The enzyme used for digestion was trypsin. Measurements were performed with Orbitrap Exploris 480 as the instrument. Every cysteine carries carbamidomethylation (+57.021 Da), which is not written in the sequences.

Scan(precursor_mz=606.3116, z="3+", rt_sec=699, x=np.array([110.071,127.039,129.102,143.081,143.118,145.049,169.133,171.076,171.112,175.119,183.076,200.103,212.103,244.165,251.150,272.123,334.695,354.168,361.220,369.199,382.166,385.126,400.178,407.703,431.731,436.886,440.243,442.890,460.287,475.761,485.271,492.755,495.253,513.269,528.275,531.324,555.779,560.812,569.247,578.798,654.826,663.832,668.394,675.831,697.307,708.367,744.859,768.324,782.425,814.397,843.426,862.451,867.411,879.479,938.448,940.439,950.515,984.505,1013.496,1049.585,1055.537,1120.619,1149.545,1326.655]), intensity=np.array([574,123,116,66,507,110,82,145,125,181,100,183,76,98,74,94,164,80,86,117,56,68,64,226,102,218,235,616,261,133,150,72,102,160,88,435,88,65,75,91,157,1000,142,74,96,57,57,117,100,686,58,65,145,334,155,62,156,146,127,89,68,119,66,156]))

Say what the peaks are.
immonium H (110.071), y(5) (531.324), y(8) (879.479), y(4) (460.287), y(8)^2 (440.243), b(2) (200.103), y(1) (175.119), y(6)^2 (334.695), y(9) (950.515), b(9) (938.448), b(8) (867.411), y(9)^2 (475.761), y(11) (1120.619), y(8)-17^2 (431.731), b(2)-17 (183.076), y(7) (782.425), b(6) (697.307), y(10) (1049.585), y(3) (361.220), int SCH (385.126), b(11) (1149.545), y(11)^2 (560.812), y(8)-17 (862.451)

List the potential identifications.
AQSCHLAVAPNHAVVSR
Confidence: confident

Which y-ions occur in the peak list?
y1, y3, y4, y5, y6, y7, y8, y9, y10 and y11.

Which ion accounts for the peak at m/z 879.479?
It is y(8) at m/z 879.479: the last 8 residues (PNHAVVSR), charge 1+.